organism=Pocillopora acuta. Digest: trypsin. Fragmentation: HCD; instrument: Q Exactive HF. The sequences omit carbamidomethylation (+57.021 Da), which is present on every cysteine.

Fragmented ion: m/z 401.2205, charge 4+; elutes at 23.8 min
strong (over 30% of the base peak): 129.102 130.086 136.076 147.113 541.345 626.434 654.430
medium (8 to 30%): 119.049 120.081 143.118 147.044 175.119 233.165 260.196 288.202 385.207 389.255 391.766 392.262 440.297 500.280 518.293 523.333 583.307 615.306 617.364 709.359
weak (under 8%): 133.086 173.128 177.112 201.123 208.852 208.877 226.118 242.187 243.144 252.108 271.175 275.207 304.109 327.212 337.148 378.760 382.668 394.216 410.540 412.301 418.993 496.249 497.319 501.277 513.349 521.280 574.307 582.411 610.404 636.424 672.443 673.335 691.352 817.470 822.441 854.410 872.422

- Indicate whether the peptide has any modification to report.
  None to report.

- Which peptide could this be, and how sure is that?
  YGLNHVTSLVENKK
Conf.: 99%
Alternative assignments: nothing close

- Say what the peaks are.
  - 129.102: y1-H2O
- 130.086: y1-NH3
- 136.076: imm(Y)
- 147.113: y1
- 275.207: y2
- 389.255: y3
- 500.280: y4-H2O
- 518.293: y4
- 617.364: y5
- 817.470: y7
- 854.410: b8-H2O
- 872.422: b8